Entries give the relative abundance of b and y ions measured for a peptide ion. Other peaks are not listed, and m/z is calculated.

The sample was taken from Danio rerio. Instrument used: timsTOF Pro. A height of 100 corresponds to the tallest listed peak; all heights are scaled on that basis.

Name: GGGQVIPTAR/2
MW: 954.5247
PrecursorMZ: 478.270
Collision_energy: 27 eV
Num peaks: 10
300.130 9 b4
347.204 34 y3
399.199 19 b5
444.257 100 y4
512.283 39 b6
557.341 98 y5
609.336 38 b7
656.409 79 y6
784.468 9 y7
841.489 16 y8

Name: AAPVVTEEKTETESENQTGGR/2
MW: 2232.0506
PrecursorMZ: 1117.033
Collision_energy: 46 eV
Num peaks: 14
289.162 92 y3
339.203 74 b4
390.210 94 y4
438.271 94 b5
539.319 17 b6
632.311 49 y6
668.361 45 b7
797.404 17 b8
848.386 79 y8
925.499 38 b9
977.428 100 y9
1026.547 77 b10
1078.476 45 y10
1436.661 40 y13

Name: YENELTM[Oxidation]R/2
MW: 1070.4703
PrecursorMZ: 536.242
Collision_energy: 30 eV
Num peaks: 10
293.113 64 b2
322.154 5 y2
407.156 57 b3
423.202 100 y3
536.199 50 b4
536.286 52 y4
649.283 26 b5
665.329 62 y5
779.372 31 y6
908.414 36 y7

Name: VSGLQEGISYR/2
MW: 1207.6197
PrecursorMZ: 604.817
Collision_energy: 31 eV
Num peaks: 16
244.129 26 b3
338.182 22 y2
357.213 18 b4
425.214 22 y3
485.272 3 b5
538.298 15 y4
595.320 87 y5
614.314 23 b6
671.336 16 b7
724.362 100 y6
784.420 3 b8
852.421 20 y7
871.452 8 b9
965.505 4 y8
1022.527 18 y9
1109.559 8 y10

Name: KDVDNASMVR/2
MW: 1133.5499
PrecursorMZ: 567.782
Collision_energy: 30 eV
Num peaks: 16
244.129 40 b2
274.187 32 y2
343.198 46 b3
405.228 47 y3
458.225 30 b4
492.260 29 y4
563.297 32 y5
572.267 35 b5
643.305 18 b6
677.340 98 y6
730.337 7 b7
792.367 100 y7
861.377 16 b8
891.435 57 y8
960.445 41 b9
1006.462 62 y9

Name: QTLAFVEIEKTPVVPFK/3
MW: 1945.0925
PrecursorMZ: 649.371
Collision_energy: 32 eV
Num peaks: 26
294.181 39 y2
295.189 99 y5(2+)
343.198 13 b3
343.715 93 y6(2+)
391.234 82 y3
414.235 62 b4
490.302 65 y4
561.303 92 b5
579.350 94 y10(2+)
589.371 63 y5
643.871 100 y11(2+)
679.372 35 b12(2+)
686.424 23 y6
693.406 80 y12(2+)
766.940 73 y13(2+)
787.471 18 y7
789.414 45 b7
802.458 93 y14(2+)
859.000 48 y15(2+)
902.498 59 b8
909.524 93 y16(2+)
915.566 17 y8
1031.541 31 b9
1044.609 72 y9
1157.693 82 y10
1286.735 68 y11

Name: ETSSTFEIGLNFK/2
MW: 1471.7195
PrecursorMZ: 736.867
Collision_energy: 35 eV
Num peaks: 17
294.181 100 y2
318.130 65 b3
405.162 51 b4
408.224 49 y3
506.209 66 b5
521.308 15 y4
578.330 65 y5
653.278 58 b6
691.414 89 y6
782.320 55 b7
820.456 14 y7
952.426 80 b9
967.525 62 y8
1068.572 42 y9
1155.604 15 y10
1242.636 68 y11
1326.621 17 b12

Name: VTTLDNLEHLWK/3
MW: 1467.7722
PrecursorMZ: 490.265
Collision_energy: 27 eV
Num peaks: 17
201.123 26 b2
333.192 44 y2
413.235 22 y6(2+)
446.276 10 y3
470.256 96 y7(2+)
512.259 43 b9(2+)
527.769 34 y8(2+)
583.335 27 y4
584.311 57 y9(2+)
634.835 73 y10(2+)
644.325 29 b6
685.359 100 y11(2+)
712.378 10 y5
825.462 61 y6
939.505 22 y7
1054.532 29 y8
1167.616 36 y9

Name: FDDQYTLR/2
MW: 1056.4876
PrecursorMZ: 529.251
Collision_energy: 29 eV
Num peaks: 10
263.103 57 b2
288.203 34 y2
378.130 42 b3
389.251 100 y3
506.188 23 b4
552.314 81 y4
669.251 8 b5
680.373 34 y5
795.400 79 y6
910.427 58 y7

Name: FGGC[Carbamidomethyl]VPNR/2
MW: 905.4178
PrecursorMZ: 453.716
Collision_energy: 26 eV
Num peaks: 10
205.097 48 b2
262.119 13 b3
289.162 17 y2
386.215 74 y3
422.149 6 b4
485.283 49 y4
521.218 25 b5
645.314 19 y5
702.335 62 y6
759.357 100 y7

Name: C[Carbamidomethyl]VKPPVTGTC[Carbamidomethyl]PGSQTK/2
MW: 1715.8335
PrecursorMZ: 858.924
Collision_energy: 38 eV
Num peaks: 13
248.160 53 y2
260.106 100 b2
376.219 37 y3
388.201 69 b3
485.254 37 b4
582.307 16 b5
617.325 21 y6
681.375 47 b6
782.423 52 b7
935.425 12 y9
1036.473 26 y10
1232.594 27 y12
1329.647 24 y13

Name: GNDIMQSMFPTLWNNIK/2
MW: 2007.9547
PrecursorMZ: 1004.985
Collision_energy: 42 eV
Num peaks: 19
260.197 22 y2
287.099 42 b3
374.240 36 y3
400.183 42 b4
488.283 38 y4
531.223 44 b5
659.282 63 b6
674.362 37 y5
746.314 38 b7
787.446 37 y6
877.354 15 b8
888.494 31 y7
985.547 100 y8
1024.423 18 b9
1132.615 60 y9
1263.655 18 y10
1350.688 17 y11
1478.746 6 y12
1609.786 10 y13

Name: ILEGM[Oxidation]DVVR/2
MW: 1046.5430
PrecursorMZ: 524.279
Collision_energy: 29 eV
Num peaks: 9
227.175 61 b2
274.187 67 y2
356.218 97 b3
373.256 50 y3
488.283 83 y4
635.318 16 y5
692.340 100 y6
821.382 95 y7
934.466 44 y8